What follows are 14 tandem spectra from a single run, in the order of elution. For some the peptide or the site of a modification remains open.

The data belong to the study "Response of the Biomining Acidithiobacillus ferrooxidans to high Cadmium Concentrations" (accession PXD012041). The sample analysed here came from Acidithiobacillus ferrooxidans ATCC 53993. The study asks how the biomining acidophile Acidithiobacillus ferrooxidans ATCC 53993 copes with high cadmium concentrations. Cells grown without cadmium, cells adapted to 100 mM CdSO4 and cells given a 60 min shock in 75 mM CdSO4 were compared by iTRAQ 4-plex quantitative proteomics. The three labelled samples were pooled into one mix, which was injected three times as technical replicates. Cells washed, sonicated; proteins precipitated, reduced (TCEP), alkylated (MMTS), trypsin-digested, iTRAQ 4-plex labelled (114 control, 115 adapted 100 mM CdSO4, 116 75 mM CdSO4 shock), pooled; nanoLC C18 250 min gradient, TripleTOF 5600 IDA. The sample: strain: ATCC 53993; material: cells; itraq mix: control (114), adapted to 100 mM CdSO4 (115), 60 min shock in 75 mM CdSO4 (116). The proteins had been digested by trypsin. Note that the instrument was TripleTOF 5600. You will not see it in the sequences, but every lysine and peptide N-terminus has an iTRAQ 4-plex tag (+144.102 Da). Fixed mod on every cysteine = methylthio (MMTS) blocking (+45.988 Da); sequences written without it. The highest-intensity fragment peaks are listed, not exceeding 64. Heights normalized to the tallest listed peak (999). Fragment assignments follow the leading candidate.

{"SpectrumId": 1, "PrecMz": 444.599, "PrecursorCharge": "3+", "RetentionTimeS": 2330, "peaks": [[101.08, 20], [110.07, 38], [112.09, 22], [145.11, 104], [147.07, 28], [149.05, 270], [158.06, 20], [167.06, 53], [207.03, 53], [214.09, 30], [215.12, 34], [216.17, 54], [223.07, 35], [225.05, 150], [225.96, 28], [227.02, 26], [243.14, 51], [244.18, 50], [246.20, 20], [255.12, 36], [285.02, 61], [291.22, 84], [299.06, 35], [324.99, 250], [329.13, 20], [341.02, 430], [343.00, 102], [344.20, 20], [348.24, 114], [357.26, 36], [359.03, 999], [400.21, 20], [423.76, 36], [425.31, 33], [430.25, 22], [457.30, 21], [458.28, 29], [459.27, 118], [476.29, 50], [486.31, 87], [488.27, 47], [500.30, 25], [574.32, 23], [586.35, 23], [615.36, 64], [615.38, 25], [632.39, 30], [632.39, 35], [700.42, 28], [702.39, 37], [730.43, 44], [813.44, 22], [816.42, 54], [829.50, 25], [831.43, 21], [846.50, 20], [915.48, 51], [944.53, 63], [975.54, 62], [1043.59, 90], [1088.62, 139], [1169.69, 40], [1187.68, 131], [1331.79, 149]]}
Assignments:
291.22  y1
348.24  y2
476.29  y3
632.39  y4
846.50  y6
975.54  y7
488.27  y7^2
1088.62  y8
244.18  b1
357.26  b2
486.31  b3
458.28  y3-H2O
459.27  y3-NH3
615.36  y4-NH3
1331.79  precursor
145.11  intact tag
Top candidate: VLEVDRQGK [99%]
PTMs: only the fixed ones
Protein's organism: Acidithiobacillus ferrooxidans

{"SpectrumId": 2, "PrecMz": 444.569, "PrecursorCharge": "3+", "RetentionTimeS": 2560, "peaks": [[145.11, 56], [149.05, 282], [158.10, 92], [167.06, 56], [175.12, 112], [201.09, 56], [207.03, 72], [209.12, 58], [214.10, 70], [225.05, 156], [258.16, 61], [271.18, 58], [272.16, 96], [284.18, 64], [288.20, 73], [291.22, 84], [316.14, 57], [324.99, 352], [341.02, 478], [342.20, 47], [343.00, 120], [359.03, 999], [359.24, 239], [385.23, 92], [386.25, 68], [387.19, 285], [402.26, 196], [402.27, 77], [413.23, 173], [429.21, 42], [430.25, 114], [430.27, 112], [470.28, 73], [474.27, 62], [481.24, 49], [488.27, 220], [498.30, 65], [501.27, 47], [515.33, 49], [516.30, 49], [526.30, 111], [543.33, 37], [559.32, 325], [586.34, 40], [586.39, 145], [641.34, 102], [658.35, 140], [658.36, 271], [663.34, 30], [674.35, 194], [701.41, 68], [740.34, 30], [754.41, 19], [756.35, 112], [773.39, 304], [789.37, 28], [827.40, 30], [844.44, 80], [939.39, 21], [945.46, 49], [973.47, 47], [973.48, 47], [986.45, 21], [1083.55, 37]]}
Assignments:
288.20  y2
359.24  y3
559.32  y5
674.35  y6
789.37  y7
430.25  b2
543.33  b3
658.36  b4
773.39  b5
387.19  b5^2
844.44  b6
973.47  b7
271.18  y2-NH3
470.28  y4-H2O
413.23  b2-NH3
526.30  b3-NH3
641.34  b4-NH3
756.35  b5-NH3
827.40  b6-NH3
402.26  a2
Top candidate: RELDDAEALR [99%]
PTMs: only the fixed ones
Protein's organism: Acidithiobacillus ferrooxidans

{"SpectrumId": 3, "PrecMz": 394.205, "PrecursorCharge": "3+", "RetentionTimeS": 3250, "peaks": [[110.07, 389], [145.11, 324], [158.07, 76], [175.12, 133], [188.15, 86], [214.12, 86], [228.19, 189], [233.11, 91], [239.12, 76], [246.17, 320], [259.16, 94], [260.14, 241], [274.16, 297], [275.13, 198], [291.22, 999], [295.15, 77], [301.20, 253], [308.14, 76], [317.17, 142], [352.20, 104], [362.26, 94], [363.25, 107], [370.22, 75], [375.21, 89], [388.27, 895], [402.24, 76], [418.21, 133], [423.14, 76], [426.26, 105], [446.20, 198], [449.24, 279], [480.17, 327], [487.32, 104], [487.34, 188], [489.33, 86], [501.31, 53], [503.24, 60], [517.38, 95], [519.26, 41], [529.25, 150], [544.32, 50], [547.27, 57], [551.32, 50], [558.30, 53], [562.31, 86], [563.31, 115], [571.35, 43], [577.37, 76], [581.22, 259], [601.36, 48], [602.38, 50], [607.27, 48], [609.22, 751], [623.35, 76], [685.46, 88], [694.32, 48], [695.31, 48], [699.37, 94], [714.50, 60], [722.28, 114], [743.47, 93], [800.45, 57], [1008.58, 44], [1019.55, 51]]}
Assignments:
291.22  y1
388.27  y2
423.14  b2
480.17  b3
609.22  b4
722.28  b5
581.22  a4
Top candidate: ECGELAPK [98%]
PTMs: only the fixed ones
Protein's organism: Acidithiobacillus ferrooxidans

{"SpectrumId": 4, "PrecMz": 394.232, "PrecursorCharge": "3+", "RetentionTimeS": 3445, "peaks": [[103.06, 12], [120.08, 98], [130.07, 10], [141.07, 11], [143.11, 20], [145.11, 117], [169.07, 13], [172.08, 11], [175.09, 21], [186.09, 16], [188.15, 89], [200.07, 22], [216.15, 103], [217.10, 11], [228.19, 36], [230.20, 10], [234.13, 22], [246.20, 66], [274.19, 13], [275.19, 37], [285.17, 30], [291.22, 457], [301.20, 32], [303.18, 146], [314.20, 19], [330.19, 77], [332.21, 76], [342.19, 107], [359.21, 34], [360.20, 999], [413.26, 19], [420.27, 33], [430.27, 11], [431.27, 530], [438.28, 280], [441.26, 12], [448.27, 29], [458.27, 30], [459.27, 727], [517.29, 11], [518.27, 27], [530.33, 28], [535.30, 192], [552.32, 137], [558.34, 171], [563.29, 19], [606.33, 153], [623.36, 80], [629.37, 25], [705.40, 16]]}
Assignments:
291.22  y1
438.28  y2
552.32  y3
623.36  y4
216.15  b1
303.18  b2
360.20  b3
459.27  b4
558.34  b5
629.37  b6
274.19  y1-NH3
420.27  y2-H2O
535.30  y3-NH3
606.33  y4-NH3
705.40  y5-NH3
285.17  b2-H2O
342.19  b3-H2O
441.26  b4-H2O
188.15  a1
275.19  a2
332.21  a3
431.27  a4
120.08  Imm-F
Top candidate: ASGVVANFK [99%]
PTMs: only the fixed ones
Protein's organism: Acidithiobacillus ferrooxidans

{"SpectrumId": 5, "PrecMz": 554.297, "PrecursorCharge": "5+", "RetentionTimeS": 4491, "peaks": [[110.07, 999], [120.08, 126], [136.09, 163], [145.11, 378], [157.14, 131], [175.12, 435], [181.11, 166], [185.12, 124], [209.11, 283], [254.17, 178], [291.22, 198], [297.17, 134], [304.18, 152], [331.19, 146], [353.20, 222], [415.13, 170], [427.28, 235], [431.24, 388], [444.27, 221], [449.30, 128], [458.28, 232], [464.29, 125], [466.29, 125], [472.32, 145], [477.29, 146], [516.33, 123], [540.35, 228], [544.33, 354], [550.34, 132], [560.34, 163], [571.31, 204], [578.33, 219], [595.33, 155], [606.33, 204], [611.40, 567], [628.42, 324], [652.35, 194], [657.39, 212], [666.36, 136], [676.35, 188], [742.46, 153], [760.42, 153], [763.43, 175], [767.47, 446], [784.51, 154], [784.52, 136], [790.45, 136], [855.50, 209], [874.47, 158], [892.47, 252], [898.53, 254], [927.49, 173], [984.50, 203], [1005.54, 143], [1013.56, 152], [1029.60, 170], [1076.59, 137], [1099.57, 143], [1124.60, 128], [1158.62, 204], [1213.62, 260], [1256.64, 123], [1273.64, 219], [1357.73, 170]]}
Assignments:
175.12  y1
628.42  y5
784.52  y7
458.28  y8^2
1158.62  y10
1273.64  y11
353.20  b2
466.29  b3
595.33  b4
652.35  b5
1357.73  b10
427.28  y3-NH3
540.35  y4-NH3
611.40  y5-NH3
767.47  y7-NH3
898.53  y8-NH3
1013.56  y9-NH3
571.31  y10-NH3^2
1256.64  y11-NH3
578.33  b8-NH3^2
477.29  int(GFK)
606.33  int(EGFK)
120.08  Imm-F
Top candidate: HALEGFKTANHDQDMGVAIIRR [90%]
PTMs: only the fixed ones
Protein's organism: Acidithiobacillus ferrooxidans

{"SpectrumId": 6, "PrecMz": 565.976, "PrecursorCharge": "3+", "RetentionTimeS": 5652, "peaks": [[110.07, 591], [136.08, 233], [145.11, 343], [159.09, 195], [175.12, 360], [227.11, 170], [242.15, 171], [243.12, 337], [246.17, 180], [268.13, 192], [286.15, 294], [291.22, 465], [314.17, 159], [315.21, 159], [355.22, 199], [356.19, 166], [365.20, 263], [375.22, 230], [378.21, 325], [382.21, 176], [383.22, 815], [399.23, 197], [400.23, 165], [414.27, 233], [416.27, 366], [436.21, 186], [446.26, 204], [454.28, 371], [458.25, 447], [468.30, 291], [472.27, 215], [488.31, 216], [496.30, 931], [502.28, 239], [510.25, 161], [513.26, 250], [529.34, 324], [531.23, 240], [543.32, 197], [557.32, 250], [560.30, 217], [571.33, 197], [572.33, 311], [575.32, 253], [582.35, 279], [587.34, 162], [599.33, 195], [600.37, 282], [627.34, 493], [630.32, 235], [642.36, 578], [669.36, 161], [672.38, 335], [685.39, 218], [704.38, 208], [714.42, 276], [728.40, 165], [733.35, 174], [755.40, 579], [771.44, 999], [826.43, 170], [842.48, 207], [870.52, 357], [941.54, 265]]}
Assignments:
175.12  y1
416.27  y3
529.34  y4
600.37  y5
714.42  y6
771.44  y7
870.52  y8
941.54  y9
383.22  b2
496.30  b3
627.34  b4
314.17  b4^2
755.40  b5
378.21  b5^2
826.43  b6
286.15  y2-NH3
399.23  y3-NH3
365.20  b2-H2O
355.22  a2
468.30  a3
356.19  int(QAVG)
510.25  int(HLMQ)
110.07  Imm-H
Top candidate: THLMQAVGNAILQR [99%]
PTMs: only the fixed ones
Protein's organism: Acidithiobacillus ferrooxidans

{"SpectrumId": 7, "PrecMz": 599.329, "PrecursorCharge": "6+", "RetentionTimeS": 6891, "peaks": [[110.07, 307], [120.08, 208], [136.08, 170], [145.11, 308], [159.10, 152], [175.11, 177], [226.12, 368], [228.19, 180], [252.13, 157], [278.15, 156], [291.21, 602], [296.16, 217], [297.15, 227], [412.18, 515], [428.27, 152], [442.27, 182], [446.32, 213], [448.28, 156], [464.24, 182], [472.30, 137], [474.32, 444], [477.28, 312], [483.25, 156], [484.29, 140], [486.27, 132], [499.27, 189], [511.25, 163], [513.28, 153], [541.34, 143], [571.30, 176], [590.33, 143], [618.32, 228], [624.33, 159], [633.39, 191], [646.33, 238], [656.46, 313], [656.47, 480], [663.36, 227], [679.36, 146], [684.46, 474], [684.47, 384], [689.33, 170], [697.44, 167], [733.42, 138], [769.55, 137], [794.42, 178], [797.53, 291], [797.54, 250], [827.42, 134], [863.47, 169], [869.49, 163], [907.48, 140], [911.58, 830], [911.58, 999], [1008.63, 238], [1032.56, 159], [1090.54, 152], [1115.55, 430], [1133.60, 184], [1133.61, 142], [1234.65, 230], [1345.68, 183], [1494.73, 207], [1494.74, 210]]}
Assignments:
291.21  y1
428.27  y2
541.34  y3
869.49  y6
1032.56  y7
1133.61  y8
1234.65  y9
1494.74  y11
474.32  b2
684.47  b4
797.54  b5
911.58  b6
1008.63  b7
1345.68  y10-H2O
446.32  a2
656.46  a4
278.15  int(PPT-H2O)
296.16  int(PPT)
412.18  int(PQAD)
511.25  int(PQADV)
624.33  int(PQADVI)
110.07  Imm-H
136.08  Imm-Y
Top candidate: GKPIINPPTPAPQADVIVMETTYGDRLHK [90%]
PTMs: only the fixed ones
Protein's organism: Acidithiobacillus ferrooxidans

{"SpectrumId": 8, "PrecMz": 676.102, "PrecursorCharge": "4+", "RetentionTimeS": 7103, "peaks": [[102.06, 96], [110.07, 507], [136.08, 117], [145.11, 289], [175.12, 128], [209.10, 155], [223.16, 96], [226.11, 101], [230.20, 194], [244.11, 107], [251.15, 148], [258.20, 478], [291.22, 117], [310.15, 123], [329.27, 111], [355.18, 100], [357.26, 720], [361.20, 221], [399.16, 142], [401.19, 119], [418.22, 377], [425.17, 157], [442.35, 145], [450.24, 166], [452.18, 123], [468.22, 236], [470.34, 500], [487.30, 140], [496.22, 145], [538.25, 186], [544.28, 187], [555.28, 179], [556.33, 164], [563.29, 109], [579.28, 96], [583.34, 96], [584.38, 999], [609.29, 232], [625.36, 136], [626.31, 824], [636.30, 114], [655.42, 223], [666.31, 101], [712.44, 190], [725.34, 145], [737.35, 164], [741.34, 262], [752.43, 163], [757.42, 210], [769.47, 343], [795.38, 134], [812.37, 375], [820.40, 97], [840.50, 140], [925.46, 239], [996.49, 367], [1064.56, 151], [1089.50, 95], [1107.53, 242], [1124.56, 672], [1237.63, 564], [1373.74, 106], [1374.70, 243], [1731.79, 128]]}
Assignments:
175.12  y1
361.20  y2
418.22  y3
555.28  y4
626.31  y5
741.34  y6
812.37  y7
925.46  y8
996.49  y9
1124.56  y10
1237.63  y11
1374.70  y12
357.26  b2
470.34  b3
584.38  b4
655.42  b5
712.44  b6
769.47  b7
840.50  b8
401.19  y3-NH3
538.25  y4-NH3
609.29  y5-NH3
1107.53  y10-NH3
752.43  b7-NH3
230.20  a1
329.27  a2
442.35  a3
209.10  int(AH)
244.11  int(GW)
425.17  int(DTAH)
450.24  int(AHLQ)
110.07  Imm-H
Top candidate: IVLNAGGAEADTAHLQALADAHGWR [99%]
PTMs: only the fixed ones
Protein's organism: Acidithiobacillus ferrooxidans

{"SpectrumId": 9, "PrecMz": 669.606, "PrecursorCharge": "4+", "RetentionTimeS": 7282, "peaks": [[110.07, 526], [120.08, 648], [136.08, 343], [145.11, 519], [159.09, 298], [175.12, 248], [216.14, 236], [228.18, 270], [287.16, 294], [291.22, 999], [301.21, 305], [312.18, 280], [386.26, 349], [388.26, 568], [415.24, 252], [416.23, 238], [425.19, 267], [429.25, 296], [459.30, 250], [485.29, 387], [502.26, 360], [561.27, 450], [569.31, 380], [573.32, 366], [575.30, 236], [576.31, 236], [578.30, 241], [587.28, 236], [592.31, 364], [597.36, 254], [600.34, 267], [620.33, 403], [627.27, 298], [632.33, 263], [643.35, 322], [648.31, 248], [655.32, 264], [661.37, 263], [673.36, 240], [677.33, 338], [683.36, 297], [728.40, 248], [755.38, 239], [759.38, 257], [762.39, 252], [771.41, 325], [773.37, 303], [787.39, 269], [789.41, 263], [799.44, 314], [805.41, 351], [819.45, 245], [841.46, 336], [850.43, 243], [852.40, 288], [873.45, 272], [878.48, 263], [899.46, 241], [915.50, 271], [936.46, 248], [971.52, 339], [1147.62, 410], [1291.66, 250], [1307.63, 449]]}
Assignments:
175.12  y1
502.26  y4
759.38  y6
216.14  b1
416.23  b3
915.50  b14^2
850.43  y13-H2O^2
799.44  b12-H2O^2
145.11  intact tag
Top candidate: AEATLWAAQQEKTLSEQTPER [45%]

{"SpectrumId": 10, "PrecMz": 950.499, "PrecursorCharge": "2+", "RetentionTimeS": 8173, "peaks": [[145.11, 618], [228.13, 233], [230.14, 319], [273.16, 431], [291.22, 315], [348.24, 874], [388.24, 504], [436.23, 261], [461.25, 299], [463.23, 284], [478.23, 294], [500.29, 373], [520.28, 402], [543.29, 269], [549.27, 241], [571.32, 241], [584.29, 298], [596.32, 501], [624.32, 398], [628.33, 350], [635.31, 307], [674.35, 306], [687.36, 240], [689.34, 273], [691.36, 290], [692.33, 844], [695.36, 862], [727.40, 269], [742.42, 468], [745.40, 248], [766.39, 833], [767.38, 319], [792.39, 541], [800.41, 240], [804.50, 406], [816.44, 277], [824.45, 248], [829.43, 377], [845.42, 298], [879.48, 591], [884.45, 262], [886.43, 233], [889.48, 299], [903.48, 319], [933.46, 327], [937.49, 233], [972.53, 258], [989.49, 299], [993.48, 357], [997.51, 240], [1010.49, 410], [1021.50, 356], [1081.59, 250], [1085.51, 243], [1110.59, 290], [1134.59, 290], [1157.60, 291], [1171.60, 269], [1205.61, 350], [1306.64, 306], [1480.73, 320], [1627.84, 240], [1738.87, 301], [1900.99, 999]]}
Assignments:
291.22  y1
348.24  y2
520.28  y4
635.31  y5
692.33  y6
1021.50  y9
1134.59  y10
1205.61  y11
1480.73  y14
1627.84  y15
624.32  b4
695.36  b5
766.39  b6
879.48  b7
993.48  b8-NH3
Top candidate: QFGFAALMVVGDGDGK [99%]
PTMs: only the fixed ones
Protein's organism: Acidithiobacillus ferrooxidans

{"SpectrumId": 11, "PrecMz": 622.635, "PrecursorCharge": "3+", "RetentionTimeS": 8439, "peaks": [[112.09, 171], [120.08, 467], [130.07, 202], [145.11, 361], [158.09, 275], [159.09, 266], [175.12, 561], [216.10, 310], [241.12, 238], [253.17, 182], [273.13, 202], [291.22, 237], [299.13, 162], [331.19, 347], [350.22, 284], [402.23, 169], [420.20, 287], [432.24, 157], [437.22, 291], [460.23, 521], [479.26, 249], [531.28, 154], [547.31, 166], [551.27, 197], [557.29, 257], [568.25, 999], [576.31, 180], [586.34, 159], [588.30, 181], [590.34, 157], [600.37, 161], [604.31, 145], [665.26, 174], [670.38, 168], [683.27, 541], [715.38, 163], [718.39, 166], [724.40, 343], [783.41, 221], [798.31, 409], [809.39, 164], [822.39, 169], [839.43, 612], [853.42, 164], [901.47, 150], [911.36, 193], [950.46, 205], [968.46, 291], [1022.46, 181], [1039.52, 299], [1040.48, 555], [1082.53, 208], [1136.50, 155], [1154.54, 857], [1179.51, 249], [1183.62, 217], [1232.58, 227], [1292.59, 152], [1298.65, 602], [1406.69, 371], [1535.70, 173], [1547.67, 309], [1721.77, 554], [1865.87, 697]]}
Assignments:
175.12  y1
437.22  y3
568.25  y4
798.31  y6
1406.69  y11
1535.70  y12
331.19  b1
460.23  b2
557.29  b3
1183.62  b8
1298.65  b9
158.09  y1-NH3
1179.51  y9-NH3
1292.59  y10-NH3
432.24  a2
724.40  int(PLREID)
120.08  Imm-F
159.09  Imm-W
145.11  intact tag
Top candidate: WEPLREIDDMFDR [99%]
PTMs: only the fixed ones
Protein's organism: Acidithiobacillus ferrooxidans

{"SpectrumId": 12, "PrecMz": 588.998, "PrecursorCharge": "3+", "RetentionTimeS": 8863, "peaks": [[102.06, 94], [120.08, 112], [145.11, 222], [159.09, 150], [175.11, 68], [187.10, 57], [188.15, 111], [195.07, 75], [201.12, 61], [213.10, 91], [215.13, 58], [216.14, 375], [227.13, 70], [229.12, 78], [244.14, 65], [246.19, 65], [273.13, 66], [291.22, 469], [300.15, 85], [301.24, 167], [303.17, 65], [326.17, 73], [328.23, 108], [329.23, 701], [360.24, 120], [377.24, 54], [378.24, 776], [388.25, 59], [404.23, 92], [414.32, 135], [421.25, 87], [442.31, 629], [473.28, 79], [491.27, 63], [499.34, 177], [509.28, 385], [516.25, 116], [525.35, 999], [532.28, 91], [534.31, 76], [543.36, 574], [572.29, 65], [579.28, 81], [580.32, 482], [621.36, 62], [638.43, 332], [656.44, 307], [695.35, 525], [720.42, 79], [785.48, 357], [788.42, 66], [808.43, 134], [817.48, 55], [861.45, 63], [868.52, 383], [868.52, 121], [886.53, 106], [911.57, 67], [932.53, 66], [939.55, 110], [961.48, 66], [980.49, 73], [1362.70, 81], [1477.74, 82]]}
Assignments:
291.22  y1
378.24  y2
509.28  y3
580.32  y4
695.35  y5
808.43  y6
216.14  b1
329.23  b2
442.31  b3
543.36  b4
656.44  b5
785.48  b6
886.53  b7
360.24  y2-H2O
491.27  y3-H2O
861.45  y7-H2O
525.35  b4-H2O
638.43  b5-H2O
868.52  b7-H2O
939.55  b8-H2O
188.15  a1
301.24  a2
414.32  a3
201.12  int(ID-CO)
229.12  int(ID)
300.15  int(AID)
145.11  intact tag
Top candidate: AIITLETAIDAMSK [99%]
PTMs: only the fixed ones
Protein's organism: Acidithiobacillus ferrooxidans

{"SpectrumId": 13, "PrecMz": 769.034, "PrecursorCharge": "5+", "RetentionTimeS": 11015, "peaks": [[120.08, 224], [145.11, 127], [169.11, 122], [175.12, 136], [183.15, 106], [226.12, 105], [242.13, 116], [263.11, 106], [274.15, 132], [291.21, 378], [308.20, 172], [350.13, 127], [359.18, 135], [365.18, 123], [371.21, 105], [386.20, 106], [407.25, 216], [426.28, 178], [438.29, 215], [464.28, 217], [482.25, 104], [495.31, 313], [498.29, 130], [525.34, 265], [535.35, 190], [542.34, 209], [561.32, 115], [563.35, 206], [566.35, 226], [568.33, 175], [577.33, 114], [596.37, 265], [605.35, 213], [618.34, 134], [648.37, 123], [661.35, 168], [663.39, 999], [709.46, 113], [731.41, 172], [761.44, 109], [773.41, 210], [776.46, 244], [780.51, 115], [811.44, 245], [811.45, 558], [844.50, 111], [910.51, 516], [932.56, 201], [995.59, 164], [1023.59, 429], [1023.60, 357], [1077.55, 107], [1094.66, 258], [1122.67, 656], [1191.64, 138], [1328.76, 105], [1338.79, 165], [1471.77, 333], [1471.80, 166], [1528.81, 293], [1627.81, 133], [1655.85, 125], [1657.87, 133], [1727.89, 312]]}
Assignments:
291.21  y1
495.31  y3
566.35  y4
663.39  y5
776.46  y6
932.56  y8
542.34  b4
811.45  b7
910.51  b8
1023.60  b9
1122.67  b10
605.35  b11^2
1471.80  b13
1528.81  b14
1727.89  b16
1338.79  b12-H2O
226.12  int(PAG)
350.13  int(SFD)
386.20  int(SGQL)
464.28  int(PPLVG)
563.35  int(PPLVGV)
Top candidate: AGLRPGDVIVSFDGQAIYNSGQLPPLVGVLPAGFK [90%]
PTMs: only the fixed ones
Protein's organism: Acidithiobacillus ferrooxidans

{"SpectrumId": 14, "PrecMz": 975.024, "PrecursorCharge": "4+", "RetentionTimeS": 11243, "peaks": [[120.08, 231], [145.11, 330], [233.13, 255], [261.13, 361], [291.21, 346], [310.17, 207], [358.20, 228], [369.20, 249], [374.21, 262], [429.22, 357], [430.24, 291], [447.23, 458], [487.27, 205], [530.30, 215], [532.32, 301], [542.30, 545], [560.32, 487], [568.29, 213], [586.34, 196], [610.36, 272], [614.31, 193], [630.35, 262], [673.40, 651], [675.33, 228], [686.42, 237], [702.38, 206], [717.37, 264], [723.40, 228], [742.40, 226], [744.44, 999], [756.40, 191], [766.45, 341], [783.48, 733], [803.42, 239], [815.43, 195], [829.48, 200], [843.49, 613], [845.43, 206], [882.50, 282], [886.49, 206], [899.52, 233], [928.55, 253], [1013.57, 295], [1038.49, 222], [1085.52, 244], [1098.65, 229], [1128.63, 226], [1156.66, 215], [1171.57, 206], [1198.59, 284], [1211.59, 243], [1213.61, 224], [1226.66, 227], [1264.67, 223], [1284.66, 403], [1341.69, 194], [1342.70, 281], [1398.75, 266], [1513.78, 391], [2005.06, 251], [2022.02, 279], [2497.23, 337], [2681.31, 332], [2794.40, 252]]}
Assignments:
291.21  y1
1098.65  y9
886.49  y14^2
1198.59  y19^2
2497.23  y20
1284.66  y21^2
447.23  b3
560.32  b4
673.40  b5
744.44  b6
843.49  b7
2005.06  y16-NH3
429.22  b3-H2O
542.30  b4-H2O
374.21  int(PYL)
120.08  Imm-F
145.11  intact tag
Top candidate: SQSILAVPYLLATQMDSYREFLQESVPPAARK [90%]
PTMs: only the fixed ones
Protein's organism: Acidithiobacillus ferrooxidans